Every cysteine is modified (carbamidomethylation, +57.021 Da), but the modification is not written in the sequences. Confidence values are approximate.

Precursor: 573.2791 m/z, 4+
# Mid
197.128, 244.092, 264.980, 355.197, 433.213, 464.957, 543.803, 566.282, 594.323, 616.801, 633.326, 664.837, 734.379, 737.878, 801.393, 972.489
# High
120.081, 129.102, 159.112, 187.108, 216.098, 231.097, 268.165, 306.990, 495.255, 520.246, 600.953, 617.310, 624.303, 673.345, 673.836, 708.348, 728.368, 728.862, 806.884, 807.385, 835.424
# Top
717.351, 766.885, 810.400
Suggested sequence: ECAPNVSVSVSTSHTTISGGGSR
P(correct): 90%
Other possibilities: none
Chemical formula: C91H152N30O37S | Mass error: +9.5 ppm | Explained intensity: 54% | From protein: Keratin, type II cytoskeletal 1 (KRT1, P04264) | Residues: 496-518 | Protein's organism: Homo sapiens | Precursor neutral mass: 2289.087 Da | Order not shown by the fragments: E1-V6, S11-S13, G19-R23
Peak annotations: 433.213 y5 | 520.246 y6 | 633.326 y7 | 734.379 y8 | 835.424 y9 | 972.489 y10 | 624.303 y13²⁺ | 673.836 y14²⁺ | 717.351 y15²⁺ | 766.885 y16²⁺ | 810.400 y17²⁺ | 664.837 y14-H2O²⁺ | 708.348 y15-H2O²⁺ | 801.393 y17-H2O²⁺ | 159.112 internal-VS-CO | 187.108 internal-VS

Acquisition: Taxonomy: Homo sapiens. Fragmentation technique: HCD.